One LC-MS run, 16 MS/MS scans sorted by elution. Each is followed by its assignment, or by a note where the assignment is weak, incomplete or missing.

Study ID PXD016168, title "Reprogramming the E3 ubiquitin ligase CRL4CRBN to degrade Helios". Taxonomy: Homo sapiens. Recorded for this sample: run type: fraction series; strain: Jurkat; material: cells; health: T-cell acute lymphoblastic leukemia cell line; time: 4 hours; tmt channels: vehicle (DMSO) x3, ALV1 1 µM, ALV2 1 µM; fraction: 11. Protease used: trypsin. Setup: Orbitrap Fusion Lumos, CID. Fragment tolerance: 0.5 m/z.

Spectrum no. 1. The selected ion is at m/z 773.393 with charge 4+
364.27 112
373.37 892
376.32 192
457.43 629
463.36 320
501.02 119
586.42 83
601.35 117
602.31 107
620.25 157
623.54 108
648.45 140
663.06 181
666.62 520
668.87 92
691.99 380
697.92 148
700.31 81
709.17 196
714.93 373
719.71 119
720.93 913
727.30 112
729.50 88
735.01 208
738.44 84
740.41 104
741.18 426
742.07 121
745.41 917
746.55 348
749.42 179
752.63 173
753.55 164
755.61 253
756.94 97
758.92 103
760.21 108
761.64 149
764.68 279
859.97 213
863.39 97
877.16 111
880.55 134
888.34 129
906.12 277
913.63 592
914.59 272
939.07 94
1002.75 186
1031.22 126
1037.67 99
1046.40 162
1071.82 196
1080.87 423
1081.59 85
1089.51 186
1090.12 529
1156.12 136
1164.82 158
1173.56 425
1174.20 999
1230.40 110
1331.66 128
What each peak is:
376.32 → y1 +K[TMT6plex]
463.36 → y2 +S
648.45 → y4 +GQ
745.41 → y5 +P
373.37 → y5^2
913.63 → y7 +PA
457.43 → y7^2
501.02 → y8^2 +S
880.55 → y16^2
1331.66 → b9
666.62 → b9^2
714.93 → b10^2 +P
888.34 → b14^2
1002.75 → b16^2 +TQ
1046.40 → b17^2 +S
1089.51 → b18^2 +S
1173.56 → b20^2 +PA
1164.82 → b20-18^2
746.55 → y5 M+1
914.59 → y7 M+1
Call: TEIK[TMT6plex]EEEDQPSTSATQSSPAPGQSK[TMT6plex] (0.90)

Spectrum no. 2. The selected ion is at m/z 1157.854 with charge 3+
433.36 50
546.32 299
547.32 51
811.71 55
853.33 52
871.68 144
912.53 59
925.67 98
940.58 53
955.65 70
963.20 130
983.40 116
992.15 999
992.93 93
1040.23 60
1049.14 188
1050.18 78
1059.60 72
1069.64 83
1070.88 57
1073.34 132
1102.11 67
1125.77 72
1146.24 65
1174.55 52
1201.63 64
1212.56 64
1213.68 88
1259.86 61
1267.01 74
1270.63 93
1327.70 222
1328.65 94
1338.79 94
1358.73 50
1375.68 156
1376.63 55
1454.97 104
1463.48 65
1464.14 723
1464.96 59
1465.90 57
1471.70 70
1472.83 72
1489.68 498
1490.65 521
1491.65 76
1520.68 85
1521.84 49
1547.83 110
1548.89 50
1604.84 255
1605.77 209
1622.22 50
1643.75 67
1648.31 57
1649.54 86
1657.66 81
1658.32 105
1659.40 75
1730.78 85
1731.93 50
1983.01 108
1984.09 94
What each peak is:
433.36 → y2 +GK[TMT6plex]
955.65 → y7
1069.64 → y9 +GG
1213.68 → y11 +GS
1270.63 → y12 +G
1327.70 → y13 +G
1490.65 → y14 +Y
1547.83 → y15 +G
1604.84 → y16 +G
871.68 → y17^2 +H
1983.01 → y20 +PGS
992.15 → y20^2
1049.14 → y21^2 +N
1338.79 → y28^2
1464.14 → y30^2 +SY
546.32 → b4
853.33 → b7 +SYG
940.58 → b8 +S
1212.56 → b12
1375.68 → b13 +Y
1489.68 → b14 +N
1643.75 → b16 +PG
1730.78 → b17 +S
963.20 → b19^2 +HG
1073.34 → b21^2 +GY
1472.83 → y14-18
1040.23 → y21-18^2
1358.73 → b13-17
1471.70 → b14-18
925.67 → b18-18^2
912.53 → a8
547.32 → b4 M+1
1328.65 → y13 M+1
1376.63 → b13 M+1
1491.65 → y14 M+1
1605.77 → y16 M+1
1731.93 → b17 M+1
1984.09 → y20 M+1
Call: [TMT6plex]-SGGN[Deamidated]SYGSGGASYNPGSHGGYGGGSGGGSSYQGK[TMT6plex] (0.90)

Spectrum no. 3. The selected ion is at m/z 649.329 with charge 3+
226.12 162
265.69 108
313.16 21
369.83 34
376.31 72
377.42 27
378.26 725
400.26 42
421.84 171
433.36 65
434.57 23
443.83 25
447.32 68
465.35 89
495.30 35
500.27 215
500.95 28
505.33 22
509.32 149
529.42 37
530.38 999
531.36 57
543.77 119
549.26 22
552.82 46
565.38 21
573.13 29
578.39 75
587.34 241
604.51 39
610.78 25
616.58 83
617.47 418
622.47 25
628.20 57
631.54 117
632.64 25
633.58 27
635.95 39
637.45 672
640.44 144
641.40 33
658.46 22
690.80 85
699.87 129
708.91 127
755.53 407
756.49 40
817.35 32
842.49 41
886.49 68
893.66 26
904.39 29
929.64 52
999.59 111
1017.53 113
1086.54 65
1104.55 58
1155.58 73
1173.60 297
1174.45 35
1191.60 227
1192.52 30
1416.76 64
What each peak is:
376.31 → y1 +K[TMT6plex]
433.36 → y2 +G
530.38 → y3 +P
265.69 → y3^2
658.46 → y4 +Q
755.53 → y5 +P
378.26 → y5^2
842.49 → y6 +S
421.84 → y6^2
929.64 → y7 +S
465.35 → y7^2
565.38 → y9^2 +SI
817.35 → b5
904.39 → b6 +S
1017.53 → b7 +I
509.32 → b7^2
1104.55 → b8 +S
552.82 → b8^2
1191.60 → b9 +S
1416.76 → b11 +PQ
640.44 → y4-18
886.49 → b6-18
999.59 → b7-18
500.27 → b7-18^2
1086.54 → b8-18
543.77 → b8-18^2
1173.60 → b9-18
635.95 → b10-18^2
699.87 → b11-18^2
587.34 → a3 or b9-18^2
531.36 → y3 M+1
756.49 → y5 M+1
1174.45 → b9-18 M+1
1192.52 → b9 M+1
Call: [TMT6plex]-AM[Oxidation]S[Phospho]TTSISSPQPGK[TMT6plex] (0.70) / [TMT6plex]-AM[Oxidation]ST[Phospho]TSISSPQPGK[TMT6plex] (0.15) / [TMT6plex]-AM[Oxidation]STT[Phospho]SISSPQPGK[TMT6plex] (0.10)
Same sequence; the site is what is uncertain.

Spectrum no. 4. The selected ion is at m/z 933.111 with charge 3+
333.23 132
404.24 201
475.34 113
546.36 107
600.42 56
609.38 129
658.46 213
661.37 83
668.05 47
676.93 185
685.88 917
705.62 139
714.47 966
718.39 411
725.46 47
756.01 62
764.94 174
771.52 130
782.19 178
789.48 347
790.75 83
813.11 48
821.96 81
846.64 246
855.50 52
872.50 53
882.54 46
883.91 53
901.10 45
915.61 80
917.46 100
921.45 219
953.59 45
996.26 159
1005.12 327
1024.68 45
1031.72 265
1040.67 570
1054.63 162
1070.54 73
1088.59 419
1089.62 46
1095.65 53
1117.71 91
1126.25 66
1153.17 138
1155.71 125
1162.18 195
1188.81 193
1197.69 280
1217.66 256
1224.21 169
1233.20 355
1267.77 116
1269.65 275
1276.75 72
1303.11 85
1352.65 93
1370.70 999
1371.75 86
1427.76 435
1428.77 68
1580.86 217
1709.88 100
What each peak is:
333.23 → y3 +SAR
404.24 → y4 +A
475.34 → y5 +A
546.36 → y6 +A
661.37 → y7 +D
718.39 → y8 +G
789.48 → y9 +A
917.46 → y10 +Q
1088.59 → y12 +GN
1217.66 → y13 +E
609.38 → y13^2
1427.76 → y15 +PI
714.47 → y15^2
764.94 → y16^2 +T
821.96 → y17^2 +N
872.50 → y18^2 +T
658.46 → b4
771.52 → b5 +L
1054.63 → b8 +N[Ammonia-loss]GE
1155.71 → b9 +T
1269.65 → b10 +N
1370.70 → b11 +T
685.88 → b11^2
1580.86 → b13 +PI
1709.88 → b14 +E
855.50 → b14^2
883.91 → b15^2 +G
1005.12 → b17^2 +NQ
1040.67 → b18^2 +A
1162.18 → b21^2 +GDA
1197.69 → b22^2 +A
1233.20 → b23^2 +A
1276.75 → b24^2 +S
600.42 → y13-18^2
705.62 → y15-18^2
756.01 → y16-18^2
813.11 → y17-18^2
1352.65 → b11-18
782.19 → b13-18^2
846.64 → b14-18^2
996.26 → b17-18^2
1117.71 → b20-18^2
1153.17 → b21-18^2
1188.81 → b22-18^2
1224.21 → b23-18^2
1267.77 → b24-18^2
1303.11 → b25-18^2
1031.72 → b18-18^2 or y11
1089.62 → y12 M+1
1371.75 → b11 M+1
1428.77 → y15 M+1
Call: [TMT6plex]-NEGQLN[Ammonia-loss]GETNTPIEGNQAGDAAASAR (0.70)

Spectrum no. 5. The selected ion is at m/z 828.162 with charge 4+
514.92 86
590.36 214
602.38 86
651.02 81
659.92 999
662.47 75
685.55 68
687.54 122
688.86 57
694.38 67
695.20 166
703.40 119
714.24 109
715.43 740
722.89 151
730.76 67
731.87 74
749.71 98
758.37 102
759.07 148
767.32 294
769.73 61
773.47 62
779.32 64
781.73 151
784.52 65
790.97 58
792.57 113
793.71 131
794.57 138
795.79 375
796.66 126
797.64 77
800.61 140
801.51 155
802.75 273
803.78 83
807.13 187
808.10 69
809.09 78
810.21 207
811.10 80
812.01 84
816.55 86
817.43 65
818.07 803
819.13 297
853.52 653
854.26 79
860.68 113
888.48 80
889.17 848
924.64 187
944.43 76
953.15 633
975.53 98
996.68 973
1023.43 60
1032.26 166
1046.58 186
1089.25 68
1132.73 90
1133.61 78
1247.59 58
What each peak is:
662.47 → y12^2
769.73 → y14^2 +TL
818.07 → y15^2 +P
853.52 → y16^2 +A
889.17 → y17^2 +A
924.64 → y18^2 +A
953.15 → y19^2 +G
996.68 → y20^2 +S
1032.26 → y21^2 +A
1089.25 → y22^2 +N
1132.73 → y23^2 +S
779.32 → y24^3 +A
590.36 → b3 +[TMT6plex]-EAC[Carbamidomethyl]
687.54 → b4 +P
801.51 → b5 +N
888.48 → b6 +S
975.53 → b7 +S
1046.58 → b8 +A
1247.59 → b10 +SN
659.92 → b11^2 +A
602.38 → y5-18
816.55 → y7-18
809.09 → y15-18^2
784.52 → b5-17
Call: [TMT6plex]-EAC[Carbamidomethyl]PNSSASNASGAAAPTLPAHPSTLT[Dehydrated]HPQR (0.60) / [TMT6plex]-EAC[Carbamidomethyl]PNSSASNASGAAAPTLPAHPST[Dehydrated]LTHPQR (0.20)
Same sequence; the site is what is uncertain.

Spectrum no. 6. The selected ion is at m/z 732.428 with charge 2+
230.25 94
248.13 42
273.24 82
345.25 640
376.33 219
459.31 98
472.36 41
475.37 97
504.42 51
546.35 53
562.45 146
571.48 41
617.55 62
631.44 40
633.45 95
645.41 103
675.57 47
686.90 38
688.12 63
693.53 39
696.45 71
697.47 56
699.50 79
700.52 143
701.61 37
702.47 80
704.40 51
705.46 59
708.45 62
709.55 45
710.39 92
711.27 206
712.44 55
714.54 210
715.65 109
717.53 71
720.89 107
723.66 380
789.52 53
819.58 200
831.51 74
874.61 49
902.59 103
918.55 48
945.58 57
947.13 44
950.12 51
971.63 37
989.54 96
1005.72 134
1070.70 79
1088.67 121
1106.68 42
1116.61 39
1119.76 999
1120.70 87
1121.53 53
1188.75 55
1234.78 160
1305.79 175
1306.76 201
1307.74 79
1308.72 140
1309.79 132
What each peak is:
376.33 → y1 +K[TMT6plex]
475.37 → y2 +V
562.45 → y3 +S
675.57 → y4 +L
819.58 → y6 +SG
918.55 → y7 +V
1005.72 → y8 +S
1119.76 → y9 +N
345.25 → b1 +[TMT6plex]-N[Deamidated]
459.31 → b2 +N
546.35 → b3 +S
645.41 → b4 +V
789.52 → b6 +SG
902.59 → b7 +L
989.54 → b8 +S
1088.67 → b9 +V
714.54 → y5-18
971.63 → b8-18
1070.70 → b9-18
617.55 → a4
704.40 → a5
874.61 → a7
723.66 → precursor-18^2
715.65 → y5-18 M+1
1120.70 → y9 M+1
Call: [TMT6plex]-N[Deamidated]NSVSGLSVK[TMT6plex] (0.85) / [TMT6plex]-NN[Deamidated]SVSGLSVK[TMT6plex] (0.15)
Same sequence; the site is what is uncertain.

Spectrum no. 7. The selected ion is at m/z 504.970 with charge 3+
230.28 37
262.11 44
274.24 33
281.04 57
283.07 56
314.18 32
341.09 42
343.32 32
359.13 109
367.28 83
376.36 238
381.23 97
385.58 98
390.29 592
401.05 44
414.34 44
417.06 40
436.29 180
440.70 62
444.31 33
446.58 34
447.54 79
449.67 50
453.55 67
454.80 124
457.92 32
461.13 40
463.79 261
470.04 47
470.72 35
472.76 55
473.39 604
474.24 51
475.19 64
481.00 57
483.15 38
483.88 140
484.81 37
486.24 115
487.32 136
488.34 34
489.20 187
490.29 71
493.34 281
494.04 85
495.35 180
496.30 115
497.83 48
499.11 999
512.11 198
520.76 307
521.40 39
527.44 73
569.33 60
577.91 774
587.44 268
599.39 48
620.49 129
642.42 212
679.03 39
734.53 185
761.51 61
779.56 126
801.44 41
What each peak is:
376.36 → y1 +K[TMT6plex]
473.39 → y2 +P
587.44 → y3 +N
734.53 → y4 +F
436.29 → y5^2 +H
494.04 → y6^2 +N[Deamidated]
414.34 → b2 +[TMT6plex]-AI
527.44 → b3 +I
642.42 → b4 +N[Deamidated]
779.56 → b5 +H
390.29 → b5^2
463.79 → b6^2 +F
520.76 → b7^2 +N
761.51 → b5-18
454.80 → b6-18^2
499.11 → precursor-18^3
474.24 → y2 M+1
Call: [TMT6plex]-AIIN[Deamidated]HFNPK[TMT6plex] (0.99)

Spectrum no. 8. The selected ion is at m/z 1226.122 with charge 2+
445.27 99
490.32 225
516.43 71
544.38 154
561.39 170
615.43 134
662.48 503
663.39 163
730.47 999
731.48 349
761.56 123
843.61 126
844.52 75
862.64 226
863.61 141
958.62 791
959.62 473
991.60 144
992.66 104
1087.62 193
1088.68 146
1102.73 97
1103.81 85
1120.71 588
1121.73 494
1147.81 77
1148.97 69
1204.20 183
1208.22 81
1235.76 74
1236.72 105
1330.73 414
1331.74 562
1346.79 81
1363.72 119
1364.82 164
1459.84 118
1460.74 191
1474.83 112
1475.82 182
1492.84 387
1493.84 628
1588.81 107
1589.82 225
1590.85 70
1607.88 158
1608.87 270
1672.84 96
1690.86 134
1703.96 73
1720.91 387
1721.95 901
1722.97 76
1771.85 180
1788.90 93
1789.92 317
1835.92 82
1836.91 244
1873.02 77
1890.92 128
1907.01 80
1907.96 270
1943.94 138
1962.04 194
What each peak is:
490.32 → y3 +GGK[TMT6plex]
561.39 → y4 +A
662.48 → y5 +T
761.56 → y6 +V
862.64 → y7 +T
991.60 → y8 +E
1120.71 → y9 +E
1235.76 → y10 +D
1363.72 → y11 +Q
1492.84 → y12 +E
1607.88 → y13 +D
1720.91 → y14 +L
1835.92 → y15 +D
1907.01 → y16 +A
445.27 → b3 +[TMT6plex]-GGT
544.38 → b4 +V
615.43 → b5 +A
730.47 → b6 +D
843.61 → b7 +L
958.62 → b8 +D
1087.62 → b9 +E
1330.73 → b11 +QD
1459.84 → b12 +E
1588.81 → b13 +E
1788.90 → b15 +TV
1102.73 → y9-18
1346.79 → y11-17
1474.83 → y12-18
1475.82 → y12-17
1589.82 → y13-18
1703.96 → y14-17
1672.84 → b14-17
1771.85 → b15-17
1873.02 → b16-17
1943.94 → b17-17
516.43 → a4
663.39 → y5 M+1
731.48 → b6 M+1
863.61 → y7 M+1
959.62 → b8 M+1
992.66 → y8 M+1
1088.68 → b9 M+1
1103.81 → y9-18 M+1
1121.73 → y9 M+1
Call: [TMT6plex]-GGTVADLDEQDEETVTAGGK[TMT6plex] selected as M+1 (0.95)

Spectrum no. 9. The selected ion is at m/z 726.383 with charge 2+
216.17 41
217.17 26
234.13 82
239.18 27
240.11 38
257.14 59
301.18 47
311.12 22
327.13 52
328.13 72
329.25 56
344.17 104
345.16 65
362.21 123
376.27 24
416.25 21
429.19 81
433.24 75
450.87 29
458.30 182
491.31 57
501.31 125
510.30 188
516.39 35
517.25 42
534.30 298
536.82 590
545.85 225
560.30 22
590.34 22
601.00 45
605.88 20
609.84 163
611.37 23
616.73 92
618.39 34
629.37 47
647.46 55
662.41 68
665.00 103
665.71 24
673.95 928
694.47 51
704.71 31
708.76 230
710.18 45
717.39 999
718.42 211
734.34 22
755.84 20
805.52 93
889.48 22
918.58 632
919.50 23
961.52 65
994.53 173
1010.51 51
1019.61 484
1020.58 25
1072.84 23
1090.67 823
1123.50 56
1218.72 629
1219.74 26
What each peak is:
234.13 → y2 +QS
362.21 → y3 +Q
433.24 → y4 +A
534.30 → y5 +T
647.46 → y6 +L
734.34 → y7 +S
994.53 → y9 +PY
1123.50 → y10 +E
329.25 → b1 +[TMT6plex]-V
458.30 → b2 +E
718.42 → b4 +PY
805.52 → b5 +S
918.58 → b6 +L
1019.61 → b7 +T
1090.67 → b8 +A
1218.72 → b9 +Q
216.17 → y2-18
344.17 → y3-18
416.25 → y4-17
517.25 → y5-17
629.37 → y6-18
717.39 → precursor-18^2
919.50 → b6 M+1
1020.58 → b7 M+1
1219.74 → b9 M+1
Call: [TMT6plex]-VEPYSLTAQQS (0.99)

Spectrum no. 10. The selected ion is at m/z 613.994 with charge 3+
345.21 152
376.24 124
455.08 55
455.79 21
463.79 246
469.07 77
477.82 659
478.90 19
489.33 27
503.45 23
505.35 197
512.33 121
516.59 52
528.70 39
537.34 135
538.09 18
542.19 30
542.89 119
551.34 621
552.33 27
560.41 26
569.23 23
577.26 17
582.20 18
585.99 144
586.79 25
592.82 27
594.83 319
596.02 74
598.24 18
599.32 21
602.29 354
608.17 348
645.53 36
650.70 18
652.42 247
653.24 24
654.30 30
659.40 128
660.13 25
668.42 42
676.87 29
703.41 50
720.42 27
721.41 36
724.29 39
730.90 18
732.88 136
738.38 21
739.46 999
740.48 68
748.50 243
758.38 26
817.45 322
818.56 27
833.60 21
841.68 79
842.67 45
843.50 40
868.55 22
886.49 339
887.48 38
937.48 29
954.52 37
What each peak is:
376.24 → y1 +K[TMT6plex]
505.35 → y2 +E
652.42 → y3 +F
739.46 → y4 +S
886.49 → y5 +F
512.33 → y6^2 +H
748.50 → y11^2
345.21 → b1 +[TMT6plex]-N[Deamidated]
489.33 → b3 +GS
602.29 → b4 +L
703.41 → b5 +T
817.45 → b6 +N
954.52 → b7 +H
477.82 → b7^2
551.34 → b8^2 +F
594.83 → b9^2 +S
732.88 → b11^2 +FE
721.41 → y4-18
585.99 → b9-18^2
659.40 → b10-18^2
608.17 → precursor-18^3
653.24 → y3 M+1
740.48 → y4 M+1
818.56 → b6 M+1
887.48 → y5 M+1
Call: [TMT6plex]-N[Deamidated]GSLTNHFSFEK[TMT6plex] (0.98)

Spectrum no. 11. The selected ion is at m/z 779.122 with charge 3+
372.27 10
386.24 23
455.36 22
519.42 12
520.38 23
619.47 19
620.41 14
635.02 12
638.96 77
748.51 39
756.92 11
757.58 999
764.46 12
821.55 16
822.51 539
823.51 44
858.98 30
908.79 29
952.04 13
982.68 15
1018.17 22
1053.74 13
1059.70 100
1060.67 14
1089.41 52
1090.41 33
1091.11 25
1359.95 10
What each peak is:
520.38 → y3 +SGK[TMT6plex]
619.47 → y4 +V
748.51 → y5 +E
1059.70 → y8 +PTI
757.58 → y10^2 +PK[TMT6plex]
1018.17 → y15^2
372.27 → b2 +[TMT6plex]-AA
519.42 → b3 +F
822.51 → b6 +TSD
638.96 → b8^2 +PK[TMT6plex]
908.79 → b13^2
823.51 → b6 M+1
1060.67 → y8 M+1
Call: [TMT6plex]-AAFTSDPK[TMT6plex]PTIEVSGK[TMT6plex] (0.99)

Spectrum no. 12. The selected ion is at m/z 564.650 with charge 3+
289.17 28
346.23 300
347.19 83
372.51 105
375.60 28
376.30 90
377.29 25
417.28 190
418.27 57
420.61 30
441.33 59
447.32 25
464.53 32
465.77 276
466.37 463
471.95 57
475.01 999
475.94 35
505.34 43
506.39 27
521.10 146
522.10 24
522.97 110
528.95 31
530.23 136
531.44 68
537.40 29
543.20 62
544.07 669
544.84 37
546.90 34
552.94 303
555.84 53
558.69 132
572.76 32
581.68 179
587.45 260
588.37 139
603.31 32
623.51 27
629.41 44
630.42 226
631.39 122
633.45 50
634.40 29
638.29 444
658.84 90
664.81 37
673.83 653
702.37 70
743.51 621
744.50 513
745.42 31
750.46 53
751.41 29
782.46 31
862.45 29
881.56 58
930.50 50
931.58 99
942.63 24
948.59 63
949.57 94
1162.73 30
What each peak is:
289.17 → y2 +NR
346.23 → y3 +G
417.28 → y4 +A
530.23 → y5 +L
587.45 → y6 +G
750.46 → y7 +Y
948.59 → y9 +PT
475.01 → y9^2
630.42 → b4
743.51 → b5 +I
372.51 → b5^2
552.94 → b8^2 +PTY
581.68 → b9^2 +G
638.29 → b10^2 +L
673.83 → b11^2 +A
930.50 → y9-18
931.58 → y9-17
465.77 → y9-18^2
544.07 → b8-18^2
558.69 → precursor-18^3
418.27 → y4 M+1
631.39 → b4 M+1
751.41 → y7 M+1
Call: [TMT6plex]-TLGEIPTYGLAGNR selected as M+1 (0.99)

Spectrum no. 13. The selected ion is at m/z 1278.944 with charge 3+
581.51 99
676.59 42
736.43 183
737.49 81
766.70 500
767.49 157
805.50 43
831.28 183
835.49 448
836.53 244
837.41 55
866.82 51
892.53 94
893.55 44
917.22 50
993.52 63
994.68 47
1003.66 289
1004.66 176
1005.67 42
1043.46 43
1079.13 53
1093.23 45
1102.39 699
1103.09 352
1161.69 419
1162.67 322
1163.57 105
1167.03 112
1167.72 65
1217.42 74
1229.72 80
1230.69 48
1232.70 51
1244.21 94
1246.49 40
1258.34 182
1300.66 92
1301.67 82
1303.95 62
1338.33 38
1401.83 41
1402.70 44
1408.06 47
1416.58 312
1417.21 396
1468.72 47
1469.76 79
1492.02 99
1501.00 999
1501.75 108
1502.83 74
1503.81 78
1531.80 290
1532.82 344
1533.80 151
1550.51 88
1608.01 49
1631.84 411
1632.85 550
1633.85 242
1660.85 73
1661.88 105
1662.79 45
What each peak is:
805.50 → y5
892.53 → y6 +S
993.52 → y7 +T
1161.69 → y9 +PA
581.51 → y9^2
1232.70 → y10 +A
1531.80 → y13 +PDS
766.70 → y13^2
1660.85 → y14 +E
831.28 → y14^2
917.22 → y16^2 +TA
1102.39 → y20^2
1167.03 → y21^2 +E
1416.58 → y26^2
736.43 → b4
835.49 → b5 +V
1003.66 → b7 +PA
1229.72 → b9 +PE
1300.66 → b10 +A
1401.83 → b11 +T
1502.83 → b12 +T
1631.84 → b13 +E
1258.34 → b22^2
1093.23 → y20-18^2
737.49 → b4 M+1
836.53 → b5 M+1
893.55 → y6 M+1
994.68 → y7 M+1
1004.66 → b7 M+1
1162.67 → y9 M+1
1230.69 → b9 M+1
1402.70 → b11 M+1
1503.81 → b12 M+1
1532.82 → y13 M+1
Call: [TMT6plex]-DYLDVPAPEATTEPDSATAEPDSAPATSEGQDK[TMT6plex] selected as M+1 (0.99)

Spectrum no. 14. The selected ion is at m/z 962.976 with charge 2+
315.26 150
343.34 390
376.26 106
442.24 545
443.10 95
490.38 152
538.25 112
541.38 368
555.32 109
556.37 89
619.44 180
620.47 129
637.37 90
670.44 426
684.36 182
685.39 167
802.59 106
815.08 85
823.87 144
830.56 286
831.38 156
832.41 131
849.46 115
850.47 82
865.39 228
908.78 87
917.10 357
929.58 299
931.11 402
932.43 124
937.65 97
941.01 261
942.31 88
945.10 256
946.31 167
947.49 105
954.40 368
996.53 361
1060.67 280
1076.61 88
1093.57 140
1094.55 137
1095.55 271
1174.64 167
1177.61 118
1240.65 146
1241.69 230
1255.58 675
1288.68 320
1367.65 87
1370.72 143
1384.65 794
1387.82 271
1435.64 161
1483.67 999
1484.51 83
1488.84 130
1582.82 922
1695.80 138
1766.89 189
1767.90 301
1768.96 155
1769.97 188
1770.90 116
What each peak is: no assignments
Call: unidentified

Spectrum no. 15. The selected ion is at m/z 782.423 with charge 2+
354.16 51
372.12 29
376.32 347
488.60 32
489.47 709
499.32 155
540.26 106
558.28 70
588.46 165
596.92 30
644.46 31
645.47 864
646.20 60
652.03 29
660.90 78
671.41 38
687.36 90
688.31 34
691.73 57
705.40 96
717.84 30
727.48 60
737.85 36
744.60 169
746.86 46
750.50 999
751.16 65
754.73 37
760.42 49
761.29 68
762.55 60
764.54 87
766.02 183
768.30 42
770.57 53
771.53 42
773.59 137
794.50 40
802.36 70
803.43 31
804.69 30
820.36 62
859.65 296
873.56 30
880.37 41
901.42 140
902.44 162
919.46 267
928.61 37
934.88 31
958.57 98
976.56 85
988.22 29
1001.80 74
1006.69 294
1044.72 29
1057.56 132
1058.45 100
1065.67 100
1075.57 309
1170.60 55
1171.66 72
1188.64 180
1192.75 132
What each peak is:
376.32 → y1 +K[TMT6plex]
489.47 → y2 +I
588.46 → y3 +V
645.47 → y4 +G
744.60 → y5 +V
859.65 → y6 +D
1006.69 → y7 +F
1192.75 → y8 +W
596.92 → y8^2
660.90 → y9^2 +Q
372.12 → b3 +ENQ
558.28 → b4 +W
705.40 → b5 +F
820.36 → b6 +D
919.46 → b7 +V
976.56 → b8 +G
1075.57 → b9 +V
1188.64 → b10 +I
727.48 → y5-17
354.16 → b3-18
540.26 → b4-18
687.36 → b5-18
802.36 → b6-18
901.42 → b7-18
902.44 → b7-17
1057.56 → b9-18
1170.60 → b10-18
1171.66 → b10-17
773.59 → precursor-18^2
1058.45 → b9-18 M+1
Call: ENQWFDVGVIK[TMT6plex] (0.99)

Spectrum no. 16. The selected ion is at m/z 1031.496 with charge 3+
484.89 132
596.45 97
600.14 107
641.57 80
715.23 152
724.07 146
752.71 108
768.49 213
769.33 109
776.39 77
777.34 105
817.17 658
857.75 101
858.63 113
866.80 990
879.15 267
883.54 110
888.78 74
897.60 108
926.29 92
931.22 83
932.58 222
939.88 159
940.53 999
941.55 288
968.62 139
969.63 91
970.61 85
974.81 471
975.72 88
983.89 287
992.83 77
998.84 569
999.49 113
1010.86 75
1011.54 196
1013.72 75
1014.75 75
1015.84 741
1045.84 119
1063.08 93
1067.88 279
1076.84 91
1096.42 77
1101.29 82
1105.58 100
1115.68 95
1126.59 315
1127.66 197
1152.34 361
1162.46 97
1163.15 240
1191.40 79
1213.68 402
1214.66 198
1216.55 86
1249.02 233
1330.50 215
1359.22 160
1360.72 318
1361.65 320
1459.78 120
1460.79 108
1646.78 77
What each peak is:
596.45 → y3 +YGK[TMT6plex]
768.49 → y5 +GD
883.54 → y6 +D
940.53 → y7 +G
1126.59 → y8 +W
1213.68 → y9 +S
1360.72 → y10 +F
1459.78 → y11 +V
897.60 → b7
968.62 → b8 +A
484.89 → b8^2
1115.68 → b9 +F
1216.55 → b10 +T
724.07 → b12^2 +TE
752.71 → b13^2 +G
817.17 → b14^2 +E
866.80 → b15^2 +V
939.88 → b16^2 +F
983.89 → b17^2 +S
1076.84 → b18^2 +W
1162.46 → b20^2 +GD
1191.40 → b21^2 +G
1249.02 → b22^2 +D
1330.50 → b23^2 +Y
879.15 → y14-18^2
931.22 → b16-18^2
974.81 → b17-18^2
769.33 → y5 M+1
941.55 → y7 M+1
969.63 → b8 M+1
1127.66 → y8 M+1
1214.66 → y9 M+1
1361.65 → y10 M+1
1460.79 → y11 M+1
Call: [TMT6plex]-GSDGHTLAFTTEGEVFSWGDGDYGK[TMT6plex] selected as M+1 (0.99)